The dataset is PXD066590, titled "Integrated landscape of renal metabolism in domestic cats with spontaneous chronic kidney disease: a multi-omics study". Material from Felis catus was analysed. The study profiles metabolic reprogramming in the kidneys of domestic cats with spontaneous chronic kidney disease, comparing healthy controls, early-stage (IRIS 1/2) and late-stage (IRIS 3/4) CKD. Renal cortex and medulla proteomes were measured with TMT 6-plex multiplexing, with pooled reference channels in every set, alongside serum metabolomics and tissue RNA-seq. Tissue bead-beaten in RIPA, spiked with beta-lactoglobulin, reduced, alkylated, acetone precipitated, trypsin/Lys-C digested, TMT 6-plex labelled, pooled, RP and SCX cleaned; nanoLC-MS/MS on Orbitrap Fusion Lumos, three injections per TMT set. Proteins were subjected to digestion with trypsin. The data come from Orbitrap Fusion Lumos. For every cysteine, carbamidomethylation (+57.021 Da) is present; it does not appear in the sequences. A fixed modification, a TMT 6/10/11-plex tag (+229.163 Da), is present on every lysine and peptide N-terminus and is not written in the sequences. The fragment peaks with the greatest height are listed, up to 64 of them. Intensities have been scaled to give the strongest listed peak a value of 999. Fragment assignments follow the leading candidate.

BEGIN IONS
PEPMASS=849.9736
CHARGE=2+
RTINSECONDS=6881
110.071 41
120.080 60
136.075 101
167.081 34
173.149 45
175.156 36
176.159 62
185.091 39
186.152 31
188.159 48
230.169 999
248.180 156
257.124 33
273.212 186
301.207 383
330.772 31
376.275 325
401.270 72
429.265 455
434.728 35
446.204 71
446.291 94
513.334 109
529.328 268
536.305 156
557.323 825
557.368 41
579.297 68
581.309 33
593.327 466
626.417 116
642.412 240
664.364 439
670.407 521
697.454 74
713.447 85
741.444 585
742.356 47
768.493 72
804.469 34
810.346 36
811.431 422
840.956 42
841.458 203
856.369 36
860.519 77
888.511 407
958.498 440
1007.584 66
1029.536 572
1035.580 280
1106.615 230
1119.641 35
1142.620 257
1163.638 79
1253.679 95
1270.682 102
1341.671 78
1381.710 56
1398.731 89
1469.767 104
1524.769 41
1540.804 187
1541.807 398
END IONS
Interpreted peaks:
ion	m/z
y1 +K	376.28
y2 +C	536.31
y3 +G	593.33
y4 +A	664.36
y5 +F	811.43
y6 +F	958.50
y7 +A	1029.54
y8 +I	1142.62
y9 +Q	1270.68
y10 +Q	1398.73
b1 +A	301.21
b2 +Q	429.27
b3 +Q	557.32
b4 +I	670.41
b5 +A	741.44
b6 +F	888.51
b7 +F	1035.58
b8 +A	1106.62
b9 +G	1163.64
y10-NH3	1381.71
a1	273.21
a2	401.27
a3	529.33
a4	642.41
a5	713.45
a6	860.52
a7	1007.58
prec-NH3^2	841.46
QQ internal	257.12
imm(F)	120.08
tag ion	230.17
Match: AQQIAFFAGCK
Confidence: 99%
Runners-up: none in contention
Modifications: only the fixed ones
Elemental formula: C72[13C]8H125N17[15N]2O19S
Cleavages seen: 10 of 10
Termini: one end was not made by the enzyme
Residues whose order the peaks leave open: none